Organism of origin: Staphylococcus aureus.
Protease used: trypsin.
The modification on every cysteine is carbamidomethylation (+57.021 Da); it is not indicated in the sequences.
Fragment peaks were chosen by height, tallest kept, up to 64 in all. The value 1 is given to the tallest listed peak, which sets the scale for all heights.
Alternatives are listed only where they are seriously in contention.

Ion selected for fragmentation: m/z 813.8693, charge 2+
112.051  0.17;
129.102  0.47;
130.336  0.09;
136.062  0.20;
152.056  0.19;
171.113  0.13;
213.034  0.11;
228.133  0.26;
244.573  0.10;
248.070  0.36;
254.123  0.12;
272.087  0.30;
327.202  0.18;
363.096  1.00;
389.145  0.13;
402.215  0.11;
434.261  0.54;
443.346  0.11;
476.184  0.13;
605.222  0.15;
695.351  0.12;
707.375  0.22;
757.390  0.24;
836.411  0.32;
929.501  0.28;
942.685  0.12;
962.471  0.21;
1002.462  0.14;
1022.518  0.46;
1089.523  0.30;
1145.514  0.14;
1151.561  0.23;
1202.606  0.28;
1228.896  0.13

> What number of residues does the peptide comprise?
Its length is 14 residues.

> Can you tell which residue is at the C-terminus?
Leucine or isoleucine, written L/I.

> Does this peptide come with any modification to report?
Modifications to report: none.

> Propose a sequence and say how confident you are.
{"SCDIESVESWKSSL": "confident, 99%"}

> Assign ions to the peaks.
b2 248.07, b3 363.10, internal SWK 402.22, y4 434.26, b4 476.18, b5 605.22, y6 707.38, y7 836.41, y9 1022.52, y10 1151.56
Another precursor seems to contribute: GVAVVICPNDLLTEK/2 at m/z 814.44, with b3 228.13, b4 327.20, y8 929.50, y9 1089.52, y10 1202.61